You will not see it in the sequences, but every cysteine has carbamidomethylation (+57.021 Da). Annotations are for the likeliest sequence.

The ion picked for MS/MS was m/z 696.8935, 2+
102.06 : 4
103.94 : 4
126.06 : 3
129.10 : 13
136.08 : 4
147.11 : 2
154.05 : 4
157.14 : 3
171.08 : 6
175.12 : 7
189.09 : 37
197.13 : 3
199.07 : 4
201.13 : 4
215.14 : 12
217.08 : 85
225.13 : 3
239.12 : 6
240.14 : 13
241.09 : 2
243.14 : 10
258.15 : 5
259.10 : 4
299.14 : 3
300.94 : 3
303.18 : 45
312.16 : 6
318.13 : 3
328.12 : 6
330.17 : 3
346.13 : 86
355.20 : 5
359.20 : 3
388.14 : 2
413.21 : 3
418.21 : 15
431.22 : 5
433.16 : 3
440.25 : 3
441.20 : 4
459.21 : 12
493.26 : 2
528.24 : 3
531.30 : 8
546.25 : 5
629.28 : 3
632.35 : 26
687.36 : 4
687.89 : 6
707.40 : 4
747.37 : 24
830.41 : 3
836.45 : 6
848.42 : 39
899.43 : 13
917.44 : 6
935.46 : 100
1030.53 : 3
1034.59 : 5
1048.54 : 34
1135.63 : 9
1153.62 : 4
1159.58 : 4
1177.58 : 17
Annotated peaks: y1 147.11, y5 493.26, y7 707.40, y8 836.45, y10 1034.59, y11 1135.63, b2 258.15, b3 359.20, y1-H2O 129.10, b2-H2O 240.14, b4-H2O 440.25, a1 102.06, parent-H2O++ 687.89
Ranked matches:
  EKTVVETLSTTGK: highly likely
Modifications: none
Chemical formula: C59H105N15O23
Calculated monoisotopic mass: 1391.7508 Da
Precursor error: +15.5 ppm
Share of listed intensity explained: 10%
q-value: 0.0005
Neutral mass: 1391.772 Da
Residues whose order the peaks leave open: E1-K2, T7-L8, S9-G12

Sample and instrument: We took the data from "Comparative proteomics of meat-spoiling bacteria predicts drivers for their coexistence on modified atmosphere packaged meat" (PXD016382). Conditions of this sample: material: bacterial cells; medium: meat simulation medium; time: exponential growth phase. The enzyme used for digestion was trypsin. How were the spectra acquired? On Q Exactive HF-X, using HCD.